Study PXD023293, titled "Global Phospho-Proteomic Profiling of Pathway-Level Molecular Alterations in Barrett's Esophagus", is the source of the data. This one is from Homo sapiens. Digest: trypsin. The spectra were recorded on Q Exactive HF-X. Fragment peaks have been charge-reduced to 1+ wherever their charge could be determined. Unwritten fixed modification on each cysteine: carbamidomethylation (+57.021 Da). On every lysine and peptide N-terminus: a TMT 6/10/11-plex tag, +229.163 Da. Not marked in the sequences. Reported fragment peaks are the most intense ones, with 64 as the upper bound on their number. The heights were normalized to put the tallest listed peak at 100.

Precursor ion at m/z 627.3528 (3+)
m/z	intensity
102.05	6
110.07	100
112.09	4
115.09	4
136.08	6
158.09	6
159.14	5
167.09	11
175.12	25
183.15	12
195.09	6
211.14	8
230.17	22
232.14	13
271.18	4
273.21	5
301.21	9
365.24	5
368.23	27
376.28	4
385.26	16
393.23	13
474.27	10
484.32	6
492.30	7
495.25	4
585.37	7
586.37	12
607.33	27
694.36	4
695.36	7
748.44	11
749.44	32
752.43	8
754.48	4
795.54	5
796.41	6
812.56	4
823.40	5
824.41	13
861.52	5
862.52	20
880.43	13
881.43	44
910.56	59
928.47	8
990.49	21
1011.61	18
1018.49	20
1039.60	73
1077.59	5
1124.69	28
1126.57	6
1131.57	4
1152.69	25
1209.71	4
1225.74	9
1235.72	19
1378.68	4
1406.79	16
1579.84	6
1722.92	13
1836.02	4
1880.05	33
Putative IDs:
1) APLSRPTPLEDLEGR - 90%
Calculated monoisotopic mass: 1879.0366 Da
Precursor error: -0.0 ppm
Explained intensity: 18%
Matched peaks:
Imm-E: 102.05
Imm-R-NH3: 112.09
y1-NH3: 158.09
y1: 175.12
tag ion: 230.17
y2: 232.14
a1: 273.21
b1: 301.21
y4: 474.27
b5: 754.48
y8: 928.47
y10: 1126.57
b11: 1406.79
y14: 1579.84
prec: 1880.05